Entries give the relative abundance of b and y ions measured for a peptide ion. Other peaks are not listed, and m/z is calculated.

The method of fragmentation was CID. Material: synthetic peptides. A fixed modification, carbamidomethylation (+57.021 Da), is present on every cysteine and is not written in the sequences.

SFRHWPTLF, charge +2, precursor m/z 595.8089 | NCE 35
279.170  8 y2
357.677  5 b5^2
391.209  5 b3
406.204  10 b6^2
456.727  25 b7^2
477.271  56 y4
478.759  4 y7^2
513.269  100 b8^2
528.268  27 b4
552.293  6 y8^2
663.350  23 y5
714.347  65 b5
800.409  4 y6
811.400  2 b6
912.448  6 b7
956.510  2 y7
1025.532  7 b8

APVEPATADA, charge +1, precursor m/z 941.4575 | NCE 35
377.167  2 y4
397.208  5 b4
494.261  6 b5
545.257  93 y6
565.298  20 b6
666.346  23 b7
674.299  60 y7
737.383  48 b8
773.368  9 y8
852.410  100 b9
870.420  18 y9

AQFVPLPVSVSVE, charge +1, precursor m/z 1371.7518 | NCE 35
543.293  1 b5
656.377  4 b6
716.383  52 y7
753.429  2 b7
829.467  3 y8
852.498  21 b8
926.519  100 y9
939.530  9 b9
1025.588  19 y10
1038.598  54 b10
1125.630  10 b11
1172.656  11 y11
1224.699  44 b12

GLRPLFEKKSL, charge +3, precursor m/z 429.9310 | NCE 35
132.102  5 y1
171.113  8 b2
219.134  8 y2
238.166  11 y4^2
269.179  5 b5^2
302.687  5 y5^2
327.214  24 b3
342.713  32 b6^2
347.229  46 y3
376.221  35 y6^2
407.235  16 b7^2
432.763  3 y7^2
471.282  8 b8^2
475.324  41 y4
481.289  19 y8^2
535.329  76 b9^2
537.351  100 b5
559.340  46 y9^2
578.846  100 b10^2
604.366  46 y5
615.882  8 y10^2
684.419  32 b6
751.435  14 y6
813.462  30 b7
941.557  30 b8

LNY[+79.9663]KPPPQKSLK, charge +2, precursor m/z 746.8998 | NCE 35
228.134  2 b2
347.229  4 y3
471.164  31 b3
475.324  1 y4
573.789  1 b9^2
599.259  31 b4
617.305  3 b10^2
633.336  12 y10^2
673.847  13 b11^2
690.358  4 y11^2
696.312  9 b5
700.435  7 y6
793.364  2 b6
797.488  13 y7
894.541  100 y8
1018.476  3 b8
1022.636  5 y9
1146.571  5 b9
1346.687  2 b11

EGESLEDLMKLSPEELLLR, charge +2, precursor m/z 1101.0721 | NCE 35
401.287  1 y3
514.371  6 y4
516.230  2 b5
599.364  2 y10^2
643.414  8 y5
645.273  2 b6
721.426  5 y12^2
760.300  5 b7
772.456  2 y6
778.939  7 y13^2
779.869  2 b14^2
843.461  5 y14^2
844.390  3 b15^2
869.509  51 y7
873.384  6 b8
900.003  3 y15^2
900.932  5 b16^2
943.519  21 y16^2
956.541  100 y8
957.474  61 b17^2
1004.424  9 b9
1008.040  3 y17^2
1036.551  17 y18^2
1069.625  92 y9
1132.519  4 b10
1197.720  43 y10
1245.603  25 b11
1328.761  25 y11
1332.635  13 b12
1441.845  19 y12
1556.872  10 y13
1558.730  6 b14
1685.914  4 y14
1687.773  4 b15

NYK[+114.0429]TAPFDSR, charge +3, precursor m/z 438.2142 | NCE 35
262.151  8 y2
278.114  7 b2
311.153  100 y5^2
346.672  35 y6^2
377.178  10 y3
395.198  5 b6^2
397.196  4 y7^2
468.732  3 b7^2
518.265  30 y8^2
520.251  4 b3
524.246  11 y4
526.246  3 b8^2
599.796  7 y9^2
621.299  41 y5
692.336  24 y6

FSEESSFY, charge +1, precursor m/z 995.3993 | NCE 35
329.150  3 y2
364.150  8 b3
416.182  6 y3
493.193  22 b4
503.214  10 y4
580.225  31 b5
632.256  18 y5
667.257  30 b6
761.299  21 y6
814.325  100 b7
848.331  1 y7

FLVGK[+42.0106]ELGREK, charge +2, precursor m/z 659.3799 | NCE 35
261.160  23 b2
276.155  8 y2
294.181  1 b5^2
301.685  11 y5^2
360.228  6 b3
415.245  13 b7^2
417.250  33 b4
432.257  7 y3
443.755  6 b8^2
451.259  3 y7^2
479.769  25 y8^2
489.278  41 y4
521.806  6 b9^2
529.304  100 y9^2
586.327  27 b10^2
587.355  15 b5
602.362  37 y5
716.398  10 b6
731.405  38 y6
829.482  11 b7
886.503  4 b8
901.510  13 y7
958.532  75 y8
1042.604  22 b9
1057.600  32 y9
1170.684  8 y10
1171.647  29 b10

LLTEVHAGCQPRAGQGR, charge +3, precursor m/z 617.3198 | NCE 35
227.175  5 b2
328.223  3 b3
371.209  3 y7^2
411.229  1 b8^2
435.239  3 y8^2
457.266  6 b4
488.258  2 y5
515.254  6 y9^2
543.765  40 y10^2
556.334  6 b5
579.283  41 y11^2
603.800  2 b11^2
647.813  92 y12^2
693.393  10 b6
697.347  51 y13^2
745.880  2 b14^2
761.868  28 y14^2
764.430  11 b7
812.392  100 y15^2
838.420  1 b16^2
868.934  2 y16^2
869.470  2 y8

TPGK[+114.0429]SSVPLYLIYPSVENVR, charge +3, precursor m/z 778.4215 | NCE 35
388.230  2 y3
400.717  12 y7^2
482.248  14 y8^2
498.267  2 b4
517.273  6 y4
572.803  3 b10^2
595.332  2 y10^2
616.341  5 y5
629.346  19 b11^2
672.331  10 b6
676.864  16 y11^2
685.888  34 b12^2
703.373  9 y6
767.419  30 b13^2
771.400  4 b7
800.426  100 y7
815.946  3 b14^2
859.462  1 b15^2
908.996  2 b16^2
963.489  46 y8
973.517  3 b17^2
981.536  2 b9
1030.539  1 b18^2
1076.573  10 y9
1144.600  2 b10
1189.658  2 y10
1257.684  2 b11
1370.768  3 b12
1533.831  3 b13

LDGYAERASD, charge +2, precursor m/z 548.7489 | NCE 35
221.077  12 y2
229.118  16 b2
286.140  9 b3
292.114  4 y3
403.196  29 b7^2
406.183  3 y7^2
434.693  16 y8^2
438.714  7 b8^2
448.215  20 y4
449.203  17 b4
482.230  50 b9^2
492.207  18 y9^2
520.240  18 b5
577.258  44 y5
648.295  100 y6
649.283  36 b6
805.384  10 b7
811.358  15 y7
868.380  51 y8
876.421  29 b8
963.453  5 b9
983.406  19 y9

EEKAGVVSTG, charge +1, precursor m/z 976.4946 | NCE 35
458.225  27 b4
462.256  4 y5
515.246  17 b5
590.314  6 y7
614.314  68 b6
713.383  96 b7
718.409  56 y8
800.415  54 b8
847.452  58 y9
901.463  100 b9